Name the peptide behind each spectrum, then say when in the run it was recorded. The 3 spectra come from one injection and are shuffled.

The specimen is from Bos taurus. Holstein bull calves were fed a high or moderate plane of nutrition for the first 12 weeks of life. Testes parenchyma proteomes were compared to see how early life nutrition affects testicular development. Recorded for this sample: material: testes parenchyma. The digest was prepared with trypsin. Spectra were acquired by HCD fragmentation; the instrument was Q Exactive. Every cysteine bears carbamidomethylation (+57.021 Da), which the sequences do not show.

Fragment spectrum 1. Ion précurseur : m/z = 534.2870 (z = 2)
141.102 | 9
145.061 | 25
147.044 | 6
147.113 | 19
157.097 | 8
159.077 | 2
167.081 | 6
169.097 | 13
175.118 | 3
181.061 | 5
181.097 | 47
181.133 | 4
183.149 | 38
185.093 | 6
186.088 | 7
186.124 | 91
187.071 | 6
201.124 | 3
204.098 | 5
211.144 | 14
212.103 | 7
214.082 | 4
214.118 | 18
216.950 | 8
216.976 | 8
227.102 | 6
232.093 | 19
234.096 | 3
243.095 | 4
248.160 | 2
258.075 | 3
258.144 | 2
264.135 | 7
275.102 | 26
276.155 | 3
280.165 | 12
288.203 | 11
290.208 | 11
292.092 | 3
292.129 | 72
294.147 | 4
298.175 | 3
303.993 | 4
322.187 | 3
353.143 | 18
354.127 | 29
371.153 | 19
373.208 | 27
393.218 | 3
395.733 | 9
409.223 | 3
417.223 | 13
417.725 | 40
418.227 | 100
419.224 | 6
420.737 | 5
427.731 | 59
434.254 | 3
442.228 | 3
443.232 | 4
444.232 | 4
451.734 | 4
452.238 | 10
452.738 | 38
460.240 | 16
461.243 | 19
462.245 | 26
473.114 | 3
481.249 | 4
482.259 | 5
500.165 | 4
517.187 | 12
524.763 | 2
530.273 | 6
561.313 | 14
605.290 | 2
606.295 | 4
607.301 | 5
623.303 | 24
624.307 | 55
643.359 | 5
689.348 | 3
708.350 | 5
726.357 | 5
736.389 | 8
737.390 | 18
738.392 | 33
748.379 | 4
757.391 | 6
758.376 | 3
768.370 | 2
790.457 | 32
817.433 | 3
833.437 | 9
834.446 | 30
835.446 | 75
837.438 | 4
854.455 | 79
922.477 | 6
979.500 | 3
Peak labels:
147.113  y1+ +K
294.147  y2+ +M[Oxidation]
393.218  y3+ +V
530.273  y4+ +H
643.359  y5+ +L
322.187  y5++
757.391  y6+ +N
854.455  y7+ +P
427.731  y7++
214.118  b2+ +NV
790.457  y7-CH4SO+
837.438  y7-NH3+
395.733  y7-CH4SO++
419.224  y7-NH3++
186.124  a2+
462.245  internal-PNLH
561.313  internal-PNLHV
708.350  internal-PNLHVM[Oxidation]
Likeliest peptide: NVPNLHVM[Oxidation]K (confidence 99%)
Elution time: 30.6 minutes

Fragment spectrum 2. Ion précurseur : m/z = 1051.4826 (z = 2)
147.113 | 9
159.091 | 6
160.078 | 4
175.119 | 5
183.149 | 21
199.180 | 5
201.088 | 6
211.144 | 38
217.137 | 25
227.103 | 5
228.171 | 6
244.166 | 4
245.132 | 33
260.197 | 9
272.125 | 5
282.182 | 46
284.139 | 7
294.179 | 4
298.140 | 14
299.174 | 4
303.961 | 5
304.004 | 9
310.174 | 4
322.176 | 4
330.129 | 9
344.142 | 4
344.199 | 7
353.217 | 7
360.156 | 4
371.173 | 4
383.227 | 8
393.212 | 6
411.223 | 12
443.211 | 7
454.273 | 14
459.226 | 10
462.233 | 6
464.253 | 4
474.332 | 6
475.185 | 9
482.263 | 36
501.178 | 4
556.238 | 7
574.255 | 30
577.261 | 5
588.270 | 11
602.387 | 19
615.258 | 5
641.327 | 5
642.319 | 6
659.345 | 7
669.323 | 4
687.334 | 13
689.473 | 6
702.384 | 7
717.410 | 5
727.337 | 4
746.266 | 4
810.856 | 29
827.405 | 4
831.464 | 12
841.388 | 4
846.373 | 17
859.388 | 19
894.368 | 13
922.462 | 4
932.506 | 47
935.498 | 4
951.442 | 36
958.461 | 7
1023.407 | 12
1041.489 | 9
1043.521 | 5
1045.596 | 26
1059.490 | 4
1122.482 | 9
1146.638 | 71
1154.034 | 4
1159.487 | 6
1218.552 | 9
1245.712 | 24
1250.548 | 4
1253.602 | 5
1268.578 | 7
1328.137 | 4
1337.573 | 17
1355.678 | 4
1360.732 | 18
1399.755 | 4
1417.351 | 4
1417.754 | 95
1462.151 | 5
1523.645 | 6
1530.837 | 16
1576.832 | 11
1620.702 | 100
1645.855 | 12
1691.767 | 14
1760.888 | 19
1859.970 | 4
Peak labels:
147.113  y1+ +K
462.233  y3+ +WE
577.261  y4+ +D
894.368  y7+ +GME
1023.407  y8+ +E
1122.482  y9+ +V
1250.548  y10+ +Q
1337.573  y11+ +S
1523.645  y12+ +W
1620.702  y13+ +P
810.856  y13++
1691.767  y14+ +A
846.373  y14++
951.442  y16++ +PL
201.088  b2+ +AE
298.140  b3+ +P
411.223  b4+ +L
482.263  b5+ +A
393.212  b4-H2O+
464.253  b5-H2O+
383.227  a4+
282.182  internal-PLA
371.173  internal-PWS
727.337  internal-PWSQVE
159.091  imm(W)
Likeliest peptide: AEPLAPWSQVEGMEDWEK (confidence 99%)
Elution time: 96.3 minutes

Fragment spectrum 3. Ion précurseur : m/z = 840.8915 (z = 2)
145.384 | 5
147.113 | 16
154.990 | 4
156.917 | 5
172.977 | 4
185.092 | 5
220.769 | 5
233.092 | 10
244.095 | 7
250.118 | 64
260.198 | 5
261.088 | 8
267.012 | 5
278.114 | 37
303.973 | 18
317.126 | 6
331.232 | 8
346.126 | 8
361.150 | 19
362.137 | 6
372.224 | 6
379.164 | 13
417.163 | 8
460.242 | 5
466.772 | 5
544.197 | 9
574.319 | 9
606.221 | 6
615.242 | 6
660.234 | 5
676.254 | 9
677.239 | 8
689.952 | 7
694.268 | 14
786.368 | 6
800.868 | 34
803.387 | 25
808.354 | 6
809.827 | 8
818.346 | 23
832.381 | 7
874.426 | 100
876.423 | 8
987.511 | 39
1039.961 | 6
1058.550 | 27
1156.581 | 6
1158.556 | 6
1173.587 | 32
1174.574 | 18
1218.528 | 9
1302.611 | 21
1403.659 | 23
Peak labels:
147.113  y1+ +K
260.198  y2+ +I
331.232  y3+ +A
574.319  y5+ +NE
803.387  y7+ +ND
874.426  y8+ +A
987.511  y9+ +I
1058.550  y10+ +A
1173.587  y11+ +D
1302.611  y12+ +E
1403.659  y13+ +T
278.114  b2+ +NY
379.164  b3+ +T
694.268  b6+ +EDA
786.368  y7-NH3+
261.088  b2-NH3+
361.150  b3-H2O+
362.137  b3-NH3+
676.254  b6-H2O+
677.239  b6-NH3+
250.118  a2+
832.381  parent-NH3++
244.095  internal-NE
346.126  internal-TED
417.163  internal-TEDA
Likeliest peptide: NYTEDAIANDNEAIK (confidence 99%)
Elution time: 44.3 minutes